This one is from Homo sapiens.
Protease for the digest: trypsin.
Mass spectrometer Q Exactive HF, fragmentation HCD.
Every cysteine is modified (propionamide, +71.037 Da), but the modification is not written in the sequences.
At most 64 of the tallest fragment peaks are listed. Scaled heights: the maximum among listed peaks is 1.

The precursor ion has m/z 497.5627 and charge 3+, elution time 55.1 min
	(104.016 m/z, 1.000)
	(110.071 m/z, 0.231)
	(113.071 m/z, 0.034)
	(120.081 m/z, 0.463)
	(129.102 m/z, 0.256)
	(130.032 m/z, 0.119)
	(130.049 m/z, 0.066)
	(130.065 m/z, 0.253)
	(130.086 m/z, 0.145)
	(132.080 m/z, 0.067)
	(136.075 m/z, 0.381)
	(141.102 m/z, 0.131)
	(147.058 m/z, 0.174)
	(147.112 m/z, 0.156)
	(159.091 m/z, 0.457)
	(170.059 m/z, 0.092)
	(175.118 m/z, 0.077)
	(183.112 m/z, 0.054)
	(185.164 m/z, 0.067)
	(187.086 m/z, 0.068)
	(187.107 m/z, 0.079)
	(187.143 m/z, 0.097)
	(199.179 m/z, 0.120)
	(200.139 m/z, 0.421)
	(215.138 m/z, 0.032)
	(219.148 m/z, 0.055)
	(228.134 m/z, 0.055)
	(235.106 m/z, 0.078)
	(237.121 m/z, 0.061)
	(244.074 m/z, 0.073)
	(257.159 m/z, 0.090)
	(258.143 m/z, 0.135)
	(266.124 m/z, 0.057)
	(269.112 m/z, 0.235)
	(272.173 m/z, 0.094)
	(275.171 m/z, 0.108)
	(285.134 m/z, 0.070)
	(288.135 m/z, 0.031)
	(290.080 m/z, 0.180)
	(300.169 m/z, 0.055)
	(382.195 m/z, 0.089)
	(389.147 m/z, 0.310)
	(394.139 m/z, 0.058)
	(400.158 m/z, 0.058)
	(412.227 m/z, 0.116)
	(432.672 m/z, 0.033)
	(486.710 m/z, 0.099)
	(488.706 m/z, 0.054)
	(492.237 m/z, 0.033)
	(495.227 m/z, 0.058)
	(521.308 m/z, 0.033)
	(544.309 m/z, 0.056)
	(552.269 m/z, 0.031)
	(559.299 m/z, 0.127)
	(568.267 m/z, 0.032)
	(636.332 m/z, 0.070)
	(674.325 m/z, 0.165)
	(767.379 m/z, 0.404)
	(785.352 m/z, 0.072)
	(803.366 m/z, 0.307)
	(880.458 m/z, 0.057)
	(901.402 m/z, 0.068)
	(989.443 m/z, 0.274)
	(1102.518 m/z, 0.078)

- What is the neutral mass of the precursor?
  Evaluating 3 × (m/z − 1.00728) gives 1489.666 Da.

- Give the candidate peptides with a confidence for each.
  1) CDVLWEDFHQK, 0.99

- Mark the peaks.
  - 110.071: immonium H
- 120.081: immonium F
- 129.102: y1-H2O
- 130.086: y1-NH3
- 147.058: a1
- 147.112: y1
- 159.091: immonium W
- 257.159: y2-H2O
- 258.143: y2-NH3
- 266.124: internal HQ
- 272.173: internal LW-CO
- 275.171: y2
- 285.134: internal FH
- 290.080: b2
- 300.169: internal LW
- 389.147: b3
- 400.158: internal DFH
- 412.227: y3
- 486.710: y7-NH3^2
- 495.227: y7^2
- 559.299: y4
- 674.325: y5
- 785.352: y6-H2O
- 803.366: y6
- 989.443: y7
- 1102.518: y8

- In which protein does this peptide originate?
  Amphiphysin (AMPH, P49418), residues 102 to 112.

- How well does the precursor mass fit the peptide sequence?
  Since the calculated m/z is 497.5626, the error works out to +0.2 ppm.

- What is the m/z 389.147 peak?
  mz=389.147; ion=b3; description=the first 3 residues (CDV), charge 1+

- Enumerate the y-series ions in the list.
  y1, y2, y3, y4, y5, y6, y7 and y8.